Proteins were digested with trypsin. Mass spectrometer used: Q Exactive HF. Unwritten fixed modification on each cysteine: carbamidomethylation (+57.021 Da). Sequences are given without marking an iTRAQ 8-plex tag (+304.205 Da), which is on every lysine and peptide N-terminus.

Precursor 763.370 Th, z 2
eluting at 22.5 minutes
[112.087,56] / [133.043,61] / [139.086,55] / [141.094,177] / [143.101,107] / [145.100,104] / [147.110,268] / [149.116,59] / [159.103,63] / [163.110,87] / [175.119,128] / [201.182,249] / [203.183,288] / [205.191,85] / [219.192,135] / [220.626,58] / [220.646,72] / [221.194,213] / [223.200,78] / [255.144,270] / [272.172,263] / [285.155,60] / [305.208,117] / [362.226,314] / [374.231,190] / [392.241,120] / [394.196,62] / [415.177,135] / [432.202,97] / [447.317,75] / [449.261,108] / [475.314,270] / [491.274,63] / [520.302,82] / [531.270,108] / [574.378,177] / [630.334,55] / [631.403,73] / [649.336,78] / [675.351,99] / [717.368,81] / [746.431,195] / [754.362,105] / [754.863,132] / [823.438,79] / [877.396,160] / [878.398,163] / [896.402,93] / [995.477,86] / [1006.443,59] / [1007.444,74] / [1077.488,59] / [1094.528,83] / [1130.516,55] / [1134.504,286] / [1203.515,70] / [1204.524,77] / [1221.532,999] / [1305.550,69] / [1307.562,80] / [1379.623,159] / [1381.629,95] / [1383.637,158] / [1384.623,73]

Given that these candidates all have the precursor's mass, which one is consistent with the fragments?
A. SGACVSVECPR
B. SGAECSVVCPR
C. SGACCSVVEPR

B = SGAECSVVCPR. The matched b and y ions number 10 for A, 17 for B and 8 for C.

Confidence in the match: 99%
Identified fragments:
- immonium R-NH3, 112.09
- immonium C(cam), 133.04
- y1, 175.12
- y2-NH3, 255.14
- y2, 272.17
- b1, 392.24
- y3-NH3, 415.18
- y3, 432.20
- b2, 449.26
- b3, 520.30
- y4, 531.27
- y5, 630.33
- b4, 649.34
- y6, 717.37
- p-H2O++, 754.36
- p-NH3++, 754.86
- y7, 877.40
- b6-H2O, 878.40
- b6, 896.40
- b7, 995.48
- y8, 1006.44
- y8 M+1, 1007.44
- y9, 1077.49
- b8, 1094.53
- y10, 1134.50